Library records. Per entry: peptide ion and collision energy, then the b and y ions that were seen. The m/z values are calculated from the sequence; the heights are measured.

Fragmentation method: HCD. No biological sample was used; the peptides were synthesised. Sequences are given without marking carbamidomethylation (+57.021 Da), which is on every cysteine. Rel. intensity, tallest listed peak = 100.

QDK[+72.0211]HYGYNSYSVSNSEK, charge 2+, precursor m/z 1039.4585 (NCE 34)
[147.113,31.9] = y1
[363.187,40.3] = y3
[444.209,31.6] = b3
[477.230,19.1] = y4
[564.262,100.0] = y5
[581.268,27.4] = b4
[663.331,18.2] = y6
[750.363,32.6] = y7
[1334.586,32.0] = y12
[1497.649,22.3] = y13

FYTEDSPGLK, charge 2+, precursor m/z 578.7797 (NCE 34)
[147.113,14.1] = y1
[260.197,3.0] = y2
[311.139,14.1] = b2
[317.218,2.7] = y3
[412.187,2.8] = b3
[414.271,44.5] = y4
[423.714,1.1] = y8++
[501.303,23.0] = y5
[616.330,21.5] = y6
[745.373,22.6] = y7
[846.420,100.0] = y8
[1009.484,17.0] = y9

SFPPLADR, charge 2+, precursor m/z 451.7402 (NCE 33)
[175.119,25.2] = y1
[235.108,6.9] = b2
[237.637,0.5] = y4++
[286.164,50.4] = y5++
[290.146,1.6] = y2
[332.160,0.4] = b3
[334.690,73.0] = y6++
[361.183,12.5] = y3
[474.267,17.3] = y4
[542.297,0.4] = b5
[571.320,100.0] = y5
[668.373,56.1] = y6

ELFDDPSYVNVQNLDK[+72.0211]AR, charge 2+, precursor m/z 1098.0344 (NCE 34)
[175.119,46.3] = y1
[243.134,31.3] = b2
[246.156,13.7] = y2
[446.272,68.3] = y3
[561.299,29.7] = y4
[620.256,5.6] = b5
[674.383,14.2] = y5
[788.410,39.0] = y13++
[788.426,39.0] = y6
[916.485,52.4] = y7
[1015.553,43.6] = y8
[1129.596,100.0] = y9
[1228.664,88.4] = y10
[1391.728,24.9] = y11
[1478.760,22.7] = y12
[1575.812,82.4] = y13
[1690.839,10.9] = y14
[1805.866,6.5] = y15